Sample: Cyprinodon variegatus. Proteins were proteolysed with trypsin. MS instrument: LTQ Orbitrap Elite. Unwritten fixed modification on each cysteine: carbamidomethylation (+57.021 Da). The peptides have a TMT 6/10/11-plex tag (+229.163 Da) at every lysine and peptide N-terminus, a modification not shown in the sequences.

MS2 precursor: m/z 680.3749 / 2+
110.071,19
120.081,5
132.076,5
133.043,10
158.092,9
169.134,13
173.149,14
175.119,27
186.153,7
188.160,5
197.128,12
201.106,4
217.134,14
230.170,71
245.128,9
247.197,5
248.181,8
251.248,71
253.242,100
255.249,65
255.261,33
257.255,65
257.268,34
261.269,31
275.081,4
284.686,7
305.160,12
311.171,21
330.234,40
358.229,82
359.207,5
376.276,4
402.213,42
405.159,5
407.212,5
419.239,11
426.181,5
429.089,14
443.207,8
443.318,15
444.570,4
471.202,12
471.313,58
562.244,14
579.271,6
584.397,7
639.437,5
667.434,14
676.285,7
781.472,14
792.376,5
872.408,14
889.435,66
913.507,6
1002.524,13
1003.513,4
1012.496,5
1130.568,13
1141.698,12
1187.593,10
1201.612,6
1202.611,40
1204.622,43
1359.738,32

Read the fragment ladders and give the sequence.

Given a precursor m/z of 680.3749 and a charge of 2+, the neutral mass equals 1358.735 Da.

The y series is read from the C-terminus and starts from water plus a proton (19.018):
y1 175.119: +156.101 = R
y3 419.239: +244.120 = a gap that may be F + P, or L/I + M (this step gives no order)
y4 579.271: +160.032 = C(+57.02)
y6 792.376: +213.105 = a gap that may be G + R, or N + V (this step gives no order)
y7 889.435: +97.059 = P
y8 1002.524: +113.089 = L/I
Delta mass, final y ion to intact peptide (MH+): 357.22 = Q with the terminal +229.16

b ions in order from the N-terminus, measured from a proton (1.007):
b1 358.229: +357.222 = Q with the terminal +229.16
b2 471.313: +113.084 = L/I
b4 667.434: +196.121 = a gap that may be P + V (this step gives no order)
b5 781.472: +114.038 = N

Between the cleavages of b 667.434 and y 792.376, by the precursor mass: 99.06 = V

Partial sequence: QLPVNC<gap 244.120>R. Leu and Ile weigh the same, so both are written L.

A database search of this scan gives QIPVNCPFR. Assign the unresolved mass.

- PF: calculated 244.121, observed 244.120
Whole peptide: calculated 1358.733 Da, measured 1358.735.

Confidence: near certain
What each peak is:
immonium F 120.081
immonium C(cam) 133.043
y1-NH3 158.092
y1 175.119
whole tag 230.170
y2-NH3 305.160
PVN internal 311.171
a1 330.234
b1 358.229
y3-NH3 402.213
CPF internal 405.159
y3 419.239
a2 443.318
PVNC internal 471.202
b2 471.313
y4-NH3 562.244
y4 579.271
a4 639.437
b4 667.434
y5-NH3 676.285
b5 781.472
y6 792.376
y7-NH3 872.408
y7 889.435
y8 1002.524
p 1359.738